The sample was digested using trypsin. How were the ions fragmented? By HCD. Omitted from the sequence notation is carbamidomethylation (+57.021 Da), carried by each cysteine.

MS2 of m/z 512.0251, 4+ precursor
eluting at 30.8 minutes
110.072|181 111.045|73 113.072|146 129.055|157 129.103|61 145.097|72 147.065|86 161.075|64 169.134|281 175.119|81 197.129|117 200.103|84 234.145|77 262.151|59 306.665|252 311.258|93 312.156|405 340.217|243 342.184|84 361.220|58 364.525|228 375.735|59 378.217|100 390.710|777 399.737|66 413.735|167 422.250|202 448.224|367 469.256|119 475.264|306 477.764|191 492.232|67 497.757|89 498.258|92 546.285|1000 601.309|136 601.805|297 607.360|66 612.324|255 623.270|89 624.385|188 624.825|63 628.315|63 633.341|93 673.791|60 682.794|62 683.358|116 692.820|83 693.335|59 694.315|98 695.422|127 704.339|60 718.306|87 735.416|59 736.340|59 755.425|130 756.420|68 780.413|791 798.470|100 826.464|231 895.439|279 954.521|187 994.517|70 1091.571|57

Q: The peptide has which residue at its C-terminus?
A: Arginine, i.e. R.

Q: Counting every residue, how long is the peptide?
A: Residue count: 18.

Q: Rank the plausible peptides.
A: KRLPEMAQPVDPAHNVSR
Probability: 0.99

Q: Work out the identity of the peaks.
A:
| m/z | ion |
|---|---|
| 110.07 | H immonium |
| 169.13 | PV-CO internal |
| 175.12 | y1 |
| 197.13 | PV internal |
| 200.10 | AQ internal |
| 262.15 | y2 |
| 306.67 | y5++ |
| 312.16 | PVD internal |
| 342.18 | y6++ |
| 361.22 | y3 |
| 364.53 | y10+++ |
| 378.22 | b6++ |
| 390.71 | y7++ |
| 413.74 | b7++ |
| 448.22 | y8++ |
| 469.26 | b8-NH3++ |
| 475.26 | y4 |
| 477.76 | b8++ |
| 497.76 | y9++ |
| 498.26 | y9++ isotope |
| 546.29 | y10++ |
| 601.31 | y11-H2O++ |
| 601.81 | y11-NH3++ |
| 607.36 | b5-NH3 |
| 612.32 | y5 |
| 624.39 | b5 |
| 624.83 | b11-NH3++ |
| 633.34 | b11++ |
| 683.36 | y6 |
| 755.43 | b6 |
| 780.41 | y7 |
| 798.47 | a7 |
| 826.46 | b7 |
| 895.44 | y8 |
| 954.52 | b8 |
| 994.52 | y9 |
| 1091.57 | y10 |

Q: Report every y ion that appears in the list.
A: y1, y2, y3, y4, y5, y6, y7, y8, y9 and y10.

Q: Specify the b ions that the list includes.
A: b5, b6, b7, b8 and b11.

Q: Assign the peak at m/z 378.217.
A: Peak m/z 378.217 -> b6++: the first 6 residues (KRLPEM), charge 2+.